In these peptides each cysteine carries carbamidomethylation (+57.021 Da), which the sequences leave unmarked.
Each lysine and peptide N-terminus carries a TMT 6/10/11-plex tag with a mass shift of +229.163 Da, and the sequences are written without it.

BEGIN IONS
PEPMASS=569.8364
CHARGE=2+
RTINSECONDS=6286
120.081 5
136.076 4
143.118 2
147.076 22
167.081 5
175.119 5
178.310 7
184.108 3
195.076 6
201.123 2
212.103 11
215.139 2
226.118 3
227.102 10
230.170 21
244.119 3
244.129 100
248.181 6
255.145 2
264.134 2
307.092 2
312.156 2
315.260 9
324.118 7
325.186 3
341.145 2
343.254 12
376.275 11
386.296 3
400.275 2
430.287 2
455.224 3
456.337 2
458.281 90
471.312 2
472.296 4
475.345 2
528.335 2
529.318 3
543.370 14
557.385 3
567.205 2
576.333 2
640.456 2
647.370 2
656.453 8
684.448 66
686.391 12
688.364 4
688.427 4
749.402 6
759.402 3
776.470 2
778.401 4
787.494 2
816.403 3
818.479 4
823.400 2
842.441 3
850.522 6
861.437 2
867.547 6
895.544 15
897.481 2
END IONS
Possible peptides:
1) IDIIPNPQ (strong)
Elemental formula: C49[13C]4H88N11[15N]O15; Calculated monoisotopic mass: 1137.6597 Da; Share of listed intensity explained: 72%; Organism: Mus musculus; Measured neutral mass: 1137.658 Da
Annotation: y1 at 147.076; int(PN-CO) at 184.108; int(PN) at 212.103; y2-H2O at 226.118; y2-NH3 at 227.102; cleaved tag at 230.170; y2 at 244.129; a1 at 315.260; int(IPN) at 325.186; y3-NH3 at 341.145; b1 at 343.254; a2 at 430.287; y4 at 455.224; b2 at 458.281; a3 at 543.370; a4 at 656.453; b4 at 684.448; y7-H2O at 778.401; a6 at 867.547; b6 at 895.544

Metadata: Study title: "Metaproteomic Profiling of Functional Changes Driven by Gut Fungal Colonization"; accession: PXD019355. The sample analysed here came from Mus musculus. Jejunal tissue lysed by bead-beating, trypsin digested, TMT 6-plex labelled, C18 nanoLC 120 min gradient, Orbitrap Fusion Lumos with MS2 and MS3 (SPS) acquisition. Sample conditions: material: jejunal tissue. enzyme=trypsin. Spectra were recorded on Orbitrap Fusion Lumos using HCD fragmentation.